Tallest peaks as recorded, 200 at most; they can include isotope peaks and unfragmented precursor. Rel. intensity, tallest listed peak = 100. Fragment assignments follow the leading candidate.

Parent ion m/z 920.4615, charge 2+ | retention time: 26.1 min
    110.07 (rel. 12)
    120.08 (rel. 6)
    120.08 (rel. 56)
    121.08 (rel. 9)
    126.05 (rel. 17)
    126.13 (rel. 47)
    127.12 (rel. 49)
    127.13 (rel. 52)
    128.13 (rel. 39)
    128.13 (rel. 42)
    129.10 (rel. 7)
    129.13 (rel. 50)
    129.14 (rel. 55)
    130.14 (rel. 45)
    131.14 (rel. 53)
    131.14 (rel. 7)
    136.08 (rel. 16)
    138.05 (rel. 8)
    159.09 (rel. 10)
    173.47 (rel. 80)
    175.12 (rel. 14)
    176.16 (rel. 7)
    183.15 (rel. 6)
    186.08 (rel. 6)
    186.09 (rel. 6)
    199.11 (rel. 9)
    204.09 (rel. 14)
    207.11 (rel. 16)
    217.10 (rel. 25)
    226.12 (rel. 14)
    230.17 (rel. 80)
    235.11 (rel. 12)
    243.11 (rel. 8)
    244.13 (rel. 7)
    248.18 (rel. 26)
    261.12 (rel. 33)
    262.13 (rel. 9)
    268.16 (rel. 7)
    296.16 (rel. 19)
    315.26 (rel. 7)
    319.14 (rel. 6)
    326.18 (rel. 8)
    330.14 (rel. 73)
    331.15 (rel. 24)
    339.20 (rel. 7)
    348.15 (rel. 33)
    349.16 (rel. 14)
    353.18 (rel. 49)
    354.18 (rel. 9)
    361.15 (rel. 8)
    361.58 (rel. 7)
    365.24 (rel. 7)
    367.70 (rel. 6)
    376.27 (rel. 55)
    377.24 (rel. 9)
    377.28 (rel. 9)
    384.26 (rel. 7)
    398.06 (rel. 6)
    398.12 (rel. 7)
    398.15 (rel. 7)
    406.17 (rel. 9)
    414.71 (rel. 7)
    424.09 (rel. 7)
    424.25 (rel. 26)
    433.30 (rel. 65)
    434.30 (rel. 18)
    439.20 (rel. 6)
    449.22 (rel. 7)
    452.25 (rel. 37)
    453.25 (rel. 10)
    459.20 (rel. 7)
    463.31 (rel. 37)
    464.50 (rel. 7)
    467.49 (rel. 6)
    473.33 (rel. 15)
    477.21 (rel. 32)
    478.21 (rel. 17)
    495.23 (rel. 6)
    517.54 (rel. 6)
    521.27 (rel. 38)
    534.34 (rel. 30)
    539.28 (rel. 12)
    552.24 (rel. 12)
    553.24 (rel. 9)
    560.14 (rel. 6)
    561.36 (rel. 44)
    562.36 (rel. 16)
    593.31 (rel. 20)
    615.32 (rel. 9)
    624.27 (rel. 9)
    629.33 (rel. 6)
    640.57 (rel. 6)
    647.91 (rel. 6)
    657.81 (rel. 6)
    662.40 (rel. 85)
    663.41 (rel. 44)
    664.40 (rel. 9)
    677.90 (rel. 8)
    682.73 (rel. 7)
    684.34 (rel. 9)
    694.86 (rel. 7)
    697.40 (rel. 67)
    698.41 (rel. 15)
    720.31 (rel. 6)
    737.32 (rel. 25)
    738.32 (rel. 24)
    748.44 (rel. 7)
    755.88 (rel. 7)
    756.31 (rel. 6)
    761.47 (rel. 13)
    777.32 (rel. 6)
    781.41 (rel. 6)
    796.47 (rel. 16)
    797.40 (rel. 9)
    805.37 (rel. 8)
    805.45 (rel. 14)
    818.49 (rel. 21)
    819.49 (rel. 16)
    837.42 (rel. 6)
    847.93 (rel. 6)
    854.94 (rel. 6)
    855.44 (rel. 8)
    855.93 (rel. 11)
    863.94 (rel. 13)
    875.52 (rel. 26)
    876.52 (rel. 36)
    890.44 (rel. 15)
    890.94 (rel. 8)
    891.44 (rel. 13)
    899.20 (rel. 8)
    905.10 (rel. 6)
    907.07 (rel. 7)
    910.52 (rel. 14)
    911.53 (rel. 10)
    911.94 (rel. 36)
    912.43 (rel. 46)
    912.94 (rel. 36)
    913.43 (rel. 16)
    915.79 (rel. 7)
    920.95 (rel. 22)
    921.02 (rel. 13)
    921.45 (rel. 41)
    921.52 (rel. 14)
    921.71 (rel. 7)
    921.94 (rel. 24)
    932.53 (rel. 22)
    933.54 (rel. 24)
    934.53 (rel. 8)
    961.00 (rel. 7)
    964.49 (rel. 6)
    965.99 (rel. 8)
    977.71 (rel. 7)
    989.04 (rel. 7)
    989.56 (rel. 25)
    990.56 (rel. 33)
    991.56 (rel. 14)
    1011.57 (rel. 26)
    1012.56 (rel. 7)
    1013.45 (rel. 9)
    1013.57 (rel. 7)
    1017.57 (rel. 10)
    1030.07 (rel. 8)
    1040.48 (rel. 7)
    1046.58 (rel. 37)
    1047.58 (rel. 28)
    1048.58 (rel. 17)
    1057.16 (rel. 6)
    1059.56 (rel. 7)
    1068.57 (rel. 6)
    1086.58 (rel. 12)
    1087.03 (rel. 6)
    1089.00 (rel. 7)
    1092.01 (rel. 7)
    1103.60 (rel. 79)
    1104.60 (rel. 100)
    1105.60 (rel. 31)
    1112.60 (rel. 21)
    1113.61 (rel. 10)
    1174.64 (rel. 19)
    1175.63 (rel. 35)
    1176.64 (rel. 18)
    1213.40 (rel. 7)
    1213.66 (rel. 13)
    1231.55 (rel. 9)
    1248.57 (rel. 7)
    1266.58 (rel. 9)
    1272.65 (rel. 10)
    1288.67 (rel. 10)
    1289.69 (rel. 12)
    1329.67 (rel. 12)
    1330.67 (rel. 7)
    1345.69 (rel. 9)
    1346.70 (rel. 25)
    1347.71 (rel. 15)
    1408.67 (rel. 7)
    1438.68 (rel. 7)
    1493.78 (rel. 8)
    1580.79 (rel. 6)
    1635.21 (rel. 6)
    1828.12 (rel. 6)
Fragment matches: 1104.60 is y11 M+1; 662.40 is y4; 230.17 is intact tag; 1103.60 is y11; 330.14 is b3-H2O; 433.30 is y2; 120.08 is imm(F); 129.14 is reporter ion; 376.27 is y1; 131.14 is reporter ion; 127.13 is reporter ion; 129.13 is reporter ion; 127.12 is reporter ion; 126.13 is reporter ion; 130.14 is reporter ion; 663.41 is y4 M+1; 561.36 is y3; 128.13 is reporter ion; 128.13 is reporter ion; 1046.58 is y10; 261.12 is b2; 348.15 is b3; 477.21 is b4-H2O; 1105.60 is y11 M+2; 1047.58 is y10 M+1; 875.52 is y7; 737.32 is b7; 989.56 is y9; 331.15 is b3-H2O M+1; 933.54 is y8 M+1; 932.53 is y8; 818.49 is y6; 1174.64 is y12; 434.30 is y2 M+1; 1048.58 is y10 M+2; 478.21 is b4-H2O M+1; 562.36 is y3 M+1; 819.49 is y6 M+1; 349.16 is b3 M+1; 761.47 is y5; 863.94 is y17 2+; 552.24 is b5; 855.93 is y17-H2O 2+ M+2; 1288.67 is y13; 262.13 is b2 M+1; 1345.69 is y14; 377.28 is y1 M+1; 406.17 is SFGN internal; 553.24 is b5 M+1; 121.08 is imm(F) M+1; 243.11 is GNA internal; 855.44 is y17-H2O 2+ M+1; 131.14 is reporter ion; 186.09 is AGG internal; 854.94 is y17-H2O 2+; 319.14 is FGN internal; 439.20 is FSFG internal; 777.32 is b8-NH3
Matches:
#1 [+42.0106]-AFSFGNAGGGGGGVTQGK[+229.1629] (0.99)
Calculated mass: 1838.9114 Da
Error: -1.6 ppm
Cleavages seen: 17 of 17
From protein: Nucleoporin NUP159 (NUP159, G0SBS8)
Observed mass: 1838.908 Da
Residues the ladder does not order: none

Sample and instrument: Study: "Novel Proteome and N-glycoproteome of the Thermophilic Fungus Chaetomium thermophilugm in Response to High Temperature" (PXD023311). Derived from Thermochaetoides thermophila. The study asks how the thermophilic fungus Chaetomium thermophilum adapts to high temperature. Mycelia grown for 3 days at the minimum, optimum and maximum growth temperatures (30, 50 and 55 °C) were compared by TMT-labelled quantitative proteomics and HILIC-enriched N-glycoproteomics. The digest was prepared with trypsin. For these measurements the instrument was Q Exactive Plus and fragmentation was done by HCD.